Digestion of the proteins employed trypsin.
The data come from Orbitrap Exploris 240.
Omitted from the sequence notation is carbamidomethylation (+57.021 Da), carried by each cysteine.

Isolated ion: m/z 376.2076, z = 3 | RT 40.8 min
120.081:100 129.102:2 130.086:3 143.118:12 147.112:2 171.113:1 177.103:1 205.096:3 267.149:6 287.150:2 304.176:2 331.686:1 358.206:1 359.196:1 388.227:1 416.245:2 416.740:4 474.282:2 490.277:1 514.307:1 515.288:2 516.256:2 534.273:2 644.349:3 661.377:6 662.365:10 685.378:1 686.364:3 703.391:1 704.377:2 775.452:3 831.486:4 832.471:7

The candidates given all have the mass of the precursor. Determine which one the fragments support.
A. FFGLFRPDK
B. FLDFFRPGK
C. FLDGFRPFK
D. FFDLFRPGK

Result: A, FFGLFRPDK. The counts of b and y ions that match are 10 for A, 2 for B, 2 for C and 4 for D.

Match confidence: 0.99
Fragment assignments:
120.081,immonium F
129.102,y_1-H2O
130.086,y_1-NH3
143.118,internal GL-CO
147.112,y_1
171.113,internal GL
177.103,internal FG-CO
205.096,internal FG
267.149,a_2
304.176,internal FR
331.686,y_5 2+
359.196,y_3
388.227,y_6 2+
416.740,y_7 2+
474.282,internal GLFR
490.277,y_8 2+
515.288,y_4
516.256,internal FRPD
644.349,y_5-H2O
662.365,y_5
775.452,y_6
832.471,y_7